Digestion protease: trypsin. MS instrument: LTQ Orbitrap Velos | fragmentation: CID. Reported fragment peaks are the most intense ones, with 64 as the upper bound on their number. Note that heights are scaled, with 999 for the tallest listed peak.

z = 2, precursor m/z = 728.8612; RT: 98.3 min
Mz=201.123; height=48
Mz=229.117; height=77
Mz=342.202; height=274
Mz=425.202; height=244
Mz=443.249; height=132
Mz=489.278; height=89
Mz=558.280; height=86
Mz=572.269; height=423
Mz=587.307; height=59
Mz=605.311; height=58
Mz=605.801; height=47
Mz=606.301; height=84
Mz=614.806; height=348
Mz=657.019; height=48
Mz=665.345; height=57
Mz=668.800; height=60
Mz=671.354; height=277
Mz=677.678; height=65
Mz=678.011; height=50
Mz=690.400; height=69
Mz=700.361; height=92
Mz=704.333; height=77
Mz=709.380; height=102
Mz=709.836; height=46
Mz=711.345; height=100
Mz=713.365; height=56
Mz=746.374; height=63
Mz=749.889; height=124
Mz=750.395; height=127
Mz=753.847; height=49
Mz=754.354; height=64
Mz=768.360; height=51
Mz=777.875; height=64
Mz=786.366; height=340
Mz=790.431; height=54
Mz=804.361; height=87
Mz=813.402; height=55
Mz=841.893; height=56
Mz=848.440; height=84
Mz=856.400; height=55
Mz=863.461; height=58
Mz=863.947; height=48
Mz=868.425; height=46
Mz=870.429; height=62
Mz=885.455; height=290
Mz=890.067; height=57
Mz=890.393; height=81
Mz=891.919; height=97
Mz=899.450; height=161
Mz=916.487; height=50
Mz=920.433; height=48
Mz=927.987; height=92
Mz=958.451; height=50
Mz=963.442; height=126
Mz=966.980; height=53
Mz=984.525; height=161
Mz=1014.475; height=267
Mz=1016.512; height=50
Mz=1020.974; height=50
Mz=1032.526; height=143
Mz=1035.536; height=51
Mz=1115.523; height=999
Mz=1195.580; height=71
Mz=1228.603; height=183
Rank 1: DLITDIDVFYDK - 0.99
Calculated mass: 1455.7133 Da
Error: -3.8 ppm
Explained intensity: 60%
Observed mass: 1455.708 Da
Order taken from the database: D1-L2, D7-V8, D11-K12
Assignments: 1115.523 y9, 572.269 y4, 614.806 y10^2, 786.366 y6, 885.455 b8, 671.354 b6, 342.202 b3, 1014.475 y8, 425.202 y3, 1228.603 y10, 899.450 y7, 1032.526 b9, 443.249 b4, 558.280 b5, 606.301 y10-NH3^2, 229.117 b2, 1195.580 b10, 768.360 y6-H2O, 201.123 a2, 605.801 y10-H2O^2